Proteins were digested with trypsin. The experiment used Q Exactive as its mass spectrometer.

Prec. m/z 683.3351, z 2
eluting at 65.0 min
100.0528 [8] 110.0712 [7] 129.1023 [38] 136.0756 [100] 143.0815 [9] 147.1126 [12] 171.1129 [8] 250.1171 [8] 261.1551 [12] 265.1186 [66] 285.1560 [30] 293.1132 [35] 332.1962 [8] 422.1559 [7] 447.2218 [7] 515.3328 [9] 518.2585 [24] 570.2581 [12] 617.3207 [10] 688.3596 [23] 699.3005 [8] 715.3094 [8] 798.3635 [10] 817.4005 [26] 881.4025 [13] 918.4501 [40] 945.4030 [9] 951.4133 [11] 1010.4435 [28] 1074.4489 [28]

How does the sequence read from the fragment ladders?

The neutral mass is 1364.656 Da for the 2+ precursor at m/z 683.3351.

y series | from C-terminus | start H2O + H+ (19.018):
y1 147.1126: +128.0948 = K
y2 261.1551: +114.0425 = N
y3 332.1962: +71.0411 = A
y4 447.2218: +115.0256 = D
y5 518.2585: +71.0367 = A
y6 617.3207: +99.0622 = V
y7 688.3596: +71.0389 = A
y8 817.4005: +129.0409 = E
y9 918.4501: +101.0496 = T
From the last y ion to the intact peptide (MH+): 447.21 = residues not identified by this step

The b-ion series, read from the N-terminus, with a start of 1.007 (one proton):
b2 171.1129: +170.1056 = possibly A + V, or G + L/I (order not shown)
b3 285.1560: +114.0431 = N

b 285.1560 plus y 918.4501 differs from the neutral mass plus two protons by 163.06 = Y

These steps get as far as [170.1056 Da]NYTEAVADANK, leaving the gaps open.

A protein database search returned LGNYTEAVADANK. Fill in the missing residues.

LG weighs 170.106, for the gap of 170.1056.
Calculated mass 1364.657 Da; observed 1364.656 Da.

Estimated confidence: firm, 99%
Ion assignments: y1-H2O = 129.10, immonium Y = 136.08, y1 = 147.11, b2 = 171.11, y2 = 261.16, internal-YT = 265.12, b3 = 285.16, y3 = 332.20, y4 = 447.22, y5 = 518.26, y6 = 617.32, y7 = 688.36, y8 = 817.40, y9 = 918.45